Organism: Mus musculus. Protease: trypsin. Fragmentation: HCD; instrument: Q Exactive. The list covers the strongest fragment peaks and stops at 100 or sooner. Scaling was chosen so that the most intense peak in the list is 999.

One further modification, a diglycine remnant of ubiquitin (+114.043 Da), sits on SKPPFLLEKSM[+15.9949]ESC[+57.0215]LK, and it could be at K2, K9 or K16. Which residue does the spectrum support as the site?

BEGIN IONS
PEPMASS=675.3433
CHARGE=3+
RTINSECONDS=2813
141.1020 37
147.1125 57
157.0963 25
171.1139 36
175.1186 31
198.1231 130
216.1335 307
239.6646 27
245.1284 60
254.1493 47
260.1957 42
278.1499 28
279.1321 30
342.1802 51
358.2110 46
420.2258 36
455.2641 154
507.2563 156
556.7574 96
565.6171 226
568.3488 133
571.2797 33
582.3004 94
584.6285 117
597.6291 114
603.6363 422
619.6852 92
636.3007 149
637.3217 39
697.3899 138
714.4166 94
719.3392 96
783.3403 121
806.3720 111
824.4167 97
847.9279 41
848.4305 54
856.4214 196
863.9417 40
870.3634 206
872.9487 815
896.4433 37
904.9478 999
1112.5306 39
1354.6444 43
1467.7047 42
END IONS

The modified site is K9, giving SKPPFLLEK[+114.0429]SM[+15.9949]ESC[+57.0215]LK. Judged by b2 at 216.1335, y13^2+ at 856.4214 and y14^2+ at 904.9478, the fit is to K9 and not to K2. The ions y4 at 507.2563, y5 at 636.3007 and y7 at 870.3634 fit K9 and not K16.

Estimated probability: 0.99
Explained peaks: [(147.1125, "y1"), (157.0963, "b3^2+"), (198.1231, "b2-H2O"), (216.1335, "b2"), (245.1284, "y4-H2O^2+"), (260.1957, "y2"), (342.1802, "internal PPF"), (358.2110, "internal PFL"), (420.2258, "y3"), (455.2641, "internal PPFL"), (507.2563, "y4"), (556.7574, "y8^2+"), (568.3488, "internal PPFLL"), (571.2797, "y13^3+"), (603.6363, "y14^3+"), (636.3007, "y5"), (697.3899, "internal PPFLLE"), (719.3392, "y6-CH4SO"), (783.3403, "y6"), (806.3720, "y7-CH4SO"), (824.4167, "y13-CH4SO^2+"), (856.4214, "y13^2+"), (870.3634, "y7"), (872.9487, "y14-CH4SO^2+"), (896.4433, "y14-NH3^2+"), (904.9478, "y14^2+"), (1354.6444, "y10"), (1467.7047, "y11")]